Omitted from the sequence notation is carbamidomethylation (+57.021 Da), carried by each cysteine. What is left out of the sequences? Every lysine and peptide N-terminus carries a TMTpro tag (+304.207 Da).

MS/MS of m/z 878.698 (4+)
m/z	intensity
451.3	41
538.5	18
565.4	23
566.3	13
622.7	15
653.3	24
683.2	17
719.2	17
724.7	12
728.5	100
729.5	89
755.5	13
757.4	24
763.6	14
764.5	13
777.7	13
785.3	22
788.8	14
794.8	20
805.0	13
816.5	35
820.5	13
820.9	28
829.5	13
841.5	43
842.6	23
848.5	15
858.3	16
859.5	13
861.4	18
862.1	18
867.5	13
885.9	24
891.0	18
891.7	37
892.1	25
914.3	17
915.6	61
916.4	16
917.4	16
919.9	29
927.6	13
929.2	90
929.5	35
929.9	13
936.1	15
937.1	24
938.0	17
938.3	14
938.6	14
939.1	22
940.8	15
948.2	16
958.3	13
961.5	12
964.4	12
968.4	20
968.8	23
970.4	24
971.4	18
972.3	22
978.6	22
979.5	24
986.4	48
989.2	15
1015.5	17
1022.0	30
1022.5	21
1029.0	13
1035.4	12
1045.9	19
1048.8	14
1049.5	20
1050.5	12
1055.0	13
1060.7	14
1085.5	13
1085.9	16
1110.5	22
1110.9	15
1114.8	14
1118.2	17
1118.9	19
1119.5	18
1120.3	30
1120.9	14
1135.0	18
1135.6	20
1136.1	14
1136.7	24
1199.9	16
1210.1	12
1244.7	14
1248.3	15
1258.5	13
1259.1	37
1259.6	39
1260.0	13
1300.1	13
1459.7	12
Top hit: AYNYVAQEVDDYHAFQTLTHIYNK (0.99)
PTMs: only the fixed ones | Matched intensity: 28% | Bonds covered: 14 of 23 | From protein: UDP-glucose:glycoprotein glucosyltransferase 1 (UGGT1, Q9NYU2) | Taxon: Homo sapiens
Peaks accounted for: {"y(3)": 728.5, "b(21)^3+": 929.2, "b(5)": 915.6, "b(6)": 986.4, "y(4)": 841.5, "y(1)": 451.3, "b(4)": 816.5, "b(3)": 653.3, "b(13)^2+": 937.1, "y(2)": 565.4, "y(4) isotope": 842.6, "y(5)": 978.6, "b(15)^2+": 1045.9, "y(16)^2+": 1135.0, "y(15)^2+": 1085.9, "y(17)^2+": 1199.9, "b(5) isotope": 916.4}

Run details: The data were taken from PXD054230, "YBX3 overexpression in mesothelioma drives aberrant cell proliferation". This sample is of Homo sapiens origin. Recorded for this sample: material: cultured cells; mixed conditions: mesothelioma patient-derived cell lines 7T, 8T, 13T and healthy primary control cells. The protein sample was treated with trypsin for digestion. Run on Orbitrap Fusion Lumos, fragmented with CID. Fragment masses are of low resolution, good to about 0.5 m/z.